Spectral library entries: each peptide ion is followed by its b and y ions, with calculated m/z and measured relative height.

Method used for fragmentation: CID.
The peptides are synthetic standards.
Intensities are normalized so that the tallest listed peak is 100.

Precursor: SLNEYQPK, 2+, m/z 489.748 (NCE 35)
201.123,27 "b2"
244.166,25 "y2"
315.166,4 "b3"
372.224,12 "y3"
389.690,38 "y6++"
444.209,12 "b4"
446.232,6 "y7++"
535.287,29 "y4"
607.272,6 "b5"
664.330,19 "y5"
735.331,15 "b6"
778.373,100 "y6"

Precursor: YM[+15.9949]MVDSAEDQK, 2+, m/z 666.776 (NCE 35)
275.171,10 "y2"
311.106,35 "b2"
390.198,8 "y3"
442.146,22 "b3"
519.241,8 "y4"
541.215,18 "b4"
585.244,10 "y10++"
590.278,9 "y5"
656.242,11 "b5"
677.310,20 "y6"
743.274,3 "b6"
792.337,64 "y7"
814.311,3 "b7"
891.405,37 "y8"
943.354,5 "b8"
1022.446,100 "y9"
1058.380,14 "b9"
1169.481,2 "y10"
1186.439,3 "b10"

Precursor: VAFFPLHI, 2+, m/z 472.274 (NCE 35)
171.113,28 "b2"
269.161,5 "y2"
318.181,18 "b3"
382.245,2 "y3"
387.221,61 "y6++"
406.726,10 "b7++"
422.739,3 "y7++"
465.250,9 "b4"
479.298,38 "y4"
626.366,40 "y5"
675.386,1 "b6"
773.434,100 "y6"
812.445,2 "b7"
844.472,7 "y7"

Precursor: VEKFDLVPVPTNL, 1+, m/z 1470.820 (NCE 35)
444.245,19 "y4"
504.282,2 "b4"
619.309,4 "b5"
640.366,61 "y6"
732.393,7 "b6"
739.435,9 "y7"
831.461,68 "b7"
852.519,3 "y8"
928.514,11 "b8"
1027.582,100 "b9"
1114.614,1 "y10"
1124.635,2 "b10"
1225.683,11 "b11"
1242.709,13 "y11"
1339.726,16 "b12"

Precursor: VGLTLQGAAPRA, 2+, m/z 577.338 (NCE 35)
270.181,4 "b3"
335.685,4 "y7++"
343.209,90 "y3"
371.229,63 "b4"
392.227,4 "y8++"
414.246,80 "y4"
442.751,8 "y9++"
484.313,31 "b5"
485.283,25 "y5"
499.293,20 "y10++"
527.804,8 "y11++"
532.814,16 "b11++"
542.305,100 "y6"
612.372,29 "b6"
669.393,6 "b7"
670.363,92 "y7"
740.430,29 "b8"
783.447,33 "y8"
811.467,43 "b9"
884.495,27 "y9"
1054.600,4 "y11"

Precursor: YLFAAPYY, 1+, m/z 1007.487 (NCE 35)
345.145,6 "y2"
424.223,4 "b3"
442.197,100 "y3"
495.260,8 "b4"
513.234,18 "y4"
566.297,79 "b5"
584.271,4 "y5"
663.350,7 "b6"
731.340,8 "y6"
826.413,32 "b7"
844.424,2 "y7"

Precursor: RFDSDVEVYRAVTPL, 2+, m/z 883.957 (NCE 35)
304.177,5 "b2"
330.202,3 "y3"
419.204,39 "b3"
425.190,2 "b7++"
474.725,1 "b8++"
506.236,5 "b4"
524.295,6 "y9++"
556.256,2 "b9++"
573.830,1 "y10++"
621.263,100 "b5"
634.307,26 "b10++"
656.409,6 "y6"
669.826,5 "b11++"
674.859,3 "y12++"
719.360,23 "b12++"
720.331,7 "b6"
732.372,2 "y13++"
769.884,34 "b13++"
805.907,11 "y14++"
818.410,12 "b14++"
819.472,19 "y7"
849.374,31 "b7"
918.541,26 "y8"
948.442,13 "b8"
1047.583,4 "y9"
1111.505,6 "b9"
1146.652,100 "y10"
1261.679,2 "y11"
1338.644,1 "b11"
1348.711,56 "y12"
1463.738,5 "y13"
1610.806,5 "y14"

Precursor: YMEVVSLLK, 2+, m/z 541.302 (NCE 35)
260.197,2 "y2"
295.111,27 "b2"
373.281,2 "y3"
424.154,14 "b3"
460.313,17 "y4"
523.222,13 "b4"
559.381,21 "y5"
622.291,5 "b5"
658.450,24 "y6"
787.492,100 "y7"
918.533,7 "y8"
935.491,3 "b8"

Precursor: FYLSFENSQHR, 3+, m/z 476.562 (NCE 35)
311.139,12 "b2"
312.178,2 "y2"
424.223,2 "b3"
459.215,4 "y7++"
502.731,12 "y8++"
559.273,100 "y9++"
641.311,6 "y5"

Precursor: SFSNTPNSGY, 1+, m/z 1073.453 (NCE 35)
440.178,1 "y4"
537.230,100 "y5"
638.278,17 "y6"
748.326,3 "b7"
752.321,5 "y7"
835.358,8 "b8"
839.353,23 "y8"
892.380,7 "b9"

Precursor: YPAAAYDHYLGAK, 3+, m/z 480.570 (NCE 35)
147.113,2 "y1"
261.123,8 "b2"
332.160,2 "b3"
344.692,7 "y6++"
388.255,2 "y4"
403.198,1 "b4"
445.196,5 "b8++"
474.235,1 "b5"
519.256,7 "y9++"
526.727,2 "b9++"
551.319,3 "y5"
554.775,18 "y10++"
590.293,100 "y11++"
611.780,2 "b11++"
638.820,99 "y12++"
647.299,2 "b12++"
688.378,2 "y6"
752.325,2 "b7"
803.405,2 "y7"
966.468,1 "y8"

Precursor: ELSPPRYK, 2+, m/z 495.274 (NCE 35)
243.134,12 "b2"
282.169,1 "y4++"
310.176,4 "y2"
330.166,8 "b3"
330.695,66 "y5++"
374.211,100 "y6++"
422.222,7 "b7++"
430.753,25 "y7++"
466.277,17 "y3"
563.330,22 "y4"
660.383,94 "y5"
680.373,2 "b6"
747.415,61 "y6"
843.436,7 "b7"

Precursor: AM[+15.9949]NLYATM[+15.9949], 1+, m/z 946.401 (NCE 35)
333.123,1 "b3"
446.207,18 "b4"
501.201,41 "y4"
609.270,92 "b5"
614.285,9 "y5"
680.307,95 "b6"
728.328,36 "y6"
781.355,100 "b7"
875.364,2 "y7"